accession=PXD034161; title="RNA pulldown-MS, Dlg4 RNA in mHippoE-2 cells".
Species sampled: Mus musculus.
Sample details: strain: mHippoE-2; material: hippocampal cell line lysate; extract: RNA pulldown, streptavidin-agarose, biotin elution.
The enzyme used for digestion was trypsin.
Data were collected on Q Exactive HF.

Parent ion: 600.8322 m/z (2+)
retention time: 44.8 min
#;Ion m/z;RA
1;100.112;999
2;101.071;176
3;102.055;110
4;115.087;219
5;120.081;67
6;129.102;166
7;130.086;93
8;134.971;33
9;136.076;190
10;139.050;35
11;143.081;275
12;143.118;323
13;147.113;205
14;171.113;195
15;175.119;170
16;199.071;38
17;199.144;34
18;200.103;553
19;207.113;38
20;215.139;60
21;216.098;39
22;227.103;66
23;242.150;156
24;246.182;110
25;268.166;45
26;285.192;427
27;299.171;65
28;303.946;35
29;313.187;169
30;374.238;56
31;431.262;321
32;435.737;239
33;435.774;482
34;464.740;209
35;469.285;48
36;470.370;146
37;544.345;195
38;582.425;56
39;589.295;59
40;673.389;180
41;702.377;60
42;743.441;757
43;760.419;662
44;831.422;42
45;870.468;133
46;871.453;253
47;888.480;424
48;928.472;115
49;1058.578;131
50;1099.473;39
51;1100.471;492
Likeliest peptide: AAGLQSEIGQVK
Probability: 99%
Calculated monoisotopic mass: 1199.6510 Da
Precursor mass error: -1.0 ppm
Explained intensity: 58%
Bonds covered: 10 of 11
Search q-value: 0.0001
From protein: ELKS/Rab6-interacting/CAST family member 1 (Erc1, Q99MI1)
Protein positions: 461-472
Observed mass: 1199.650 Da
Order not fixed by the main ion series: none
Annotation:
* 760.419 = y7
* 200.103 = b3
* 285.192 = a4
* 888.480 = y8
* 143.118 = GL-CO internal
* 431.262 = y4
* 143.081 = b2
* 871.453 = y8-NH3
* 435.737 = y8-H2O 2+
* 115.087 = a2
* 147.113 = y1
* 171.113 = GL internal
* 544.345 = y5
* 673.389 = y6
* 101.071 = Imm-Q
* 313.187 = b4
* 129.102 = y1-H2O
* 242.150 = LQ internal
* 870.468 = y8-H2O
* 1058.578 = y10
* 246.182 = y2
* 102.055 = Imm-E
* 130.086 = y1-NH3
* 299.171 = GLQ internal
* 374.238 = y3
* 216.098 = QS internal